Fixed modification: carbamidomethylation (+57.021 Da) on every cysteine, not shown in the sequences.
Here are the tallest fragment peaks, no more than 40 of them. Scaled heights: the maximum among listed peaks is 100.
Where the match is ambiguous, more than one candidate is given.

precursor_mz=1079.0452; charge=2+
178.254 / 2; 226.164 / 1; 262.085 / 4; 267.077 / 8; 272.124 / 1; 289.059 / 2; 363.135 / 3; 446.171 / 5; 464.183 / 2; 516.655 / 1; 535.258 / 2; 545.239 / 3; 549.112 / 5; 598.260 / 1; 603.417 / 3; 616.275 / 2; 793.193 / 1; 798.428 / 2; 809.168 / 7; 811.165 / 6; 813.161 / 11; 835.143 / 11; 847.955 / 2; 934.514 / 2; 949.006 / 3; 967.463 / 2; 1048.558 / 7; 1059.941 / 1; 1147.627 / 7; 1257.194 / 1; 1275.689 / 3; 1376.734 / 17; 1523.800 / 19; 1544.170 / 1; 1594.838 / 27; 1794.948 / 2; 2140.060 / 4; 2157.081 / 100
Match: TCTTVAFTQVNSEDK(+8.01)GALAK(+8.01)
Posterior probability: 0.99
Could also be: none
PTMs: a heavy SILAC label on K15 and a heavy SILAC label on K20 | Molecular formula: C78[13C]12H149N21[15N]4O33S | Theoretical neutral mass: 2156.0754 Da | Matched intensity: 73% | Backbone bonds with an ion: 12 of 19 | From protein: Large ribosomal subunit protein eL8 (RPL7A, P62424) | Protein positions: 198-217 | Taxon: Homo sapiens | Measured neutral mass: 2156.076 Da | Order not shown by the fragments: T1-C2, S12-D14, K15-L18, A19-K20
Fragment assignments: 226.16 is y2, 262.09 is b2, 363.14 is b3, 446.17 is b4-18, 464.18 is b4, 545.24 is b5-18, 603.42 is y6, 616.28 is b6-18, 934.51 is y9, 1048.56 is y10, 1147.63 is y11, 1275.69 is y12, 1376.73 is y13, 1523.80 is y14, 1594.84 is y15, 1794.95 is y17, 2157.08 is precursor

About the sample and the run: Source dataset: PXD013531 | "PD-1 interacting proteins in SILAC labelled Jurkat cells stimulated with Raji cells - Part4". The sample material stems from Homo sapiens. Experimental condition: strain: Jurkat T cells with heavy-labelled Raji B cells; material: PD-1-OST affinity-purified complexes from cell lysate; extract: Strep-Tactin affinity purification. The protein sample was treated with trypsin for digestion. The data come from Orbitrap Fusion Lumos. The peak lists were processed by MaxQuant, which moves fragments of known charge to their 1+ m/z.